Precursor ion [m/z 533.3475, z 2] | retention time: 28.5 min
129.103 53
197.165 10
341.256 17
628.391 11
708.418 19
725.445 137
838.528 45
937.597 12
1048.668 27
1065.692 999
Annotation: y5 at 628.39, y6 at 725.45, y7 at 838.53, y8 at 937.60, b3 at 341.26, y6-17 at 708.42, p at 1065.69
Proposed peptide: KVIPPIRSR
Match confidence: firm
Modifications: none; Calculated monoisotopic mass: 1064.6818 Da; Mass error: -1.3 ppm; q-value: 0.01; Source protein: Replication factor C subunit 3 (RFC3, P40938); Position in protein: 170-178; Protein's organism: Homo sapiens; Observed mass: 1064.680 Da; Order not fixed by the main ion series: P5-R9

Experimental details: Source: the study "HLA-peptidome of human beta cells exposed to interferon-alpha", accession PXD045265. The specimen is from Homo sapiens. Conditions of this sample: strain: ECN90 beta-cell line; material: pancreatic beta cells; treatment: interferon-alpha; fraction: even HPLC fractions pool. Prep note: protease digestion skipped. What were the spectra measured on? Q Exactive HF.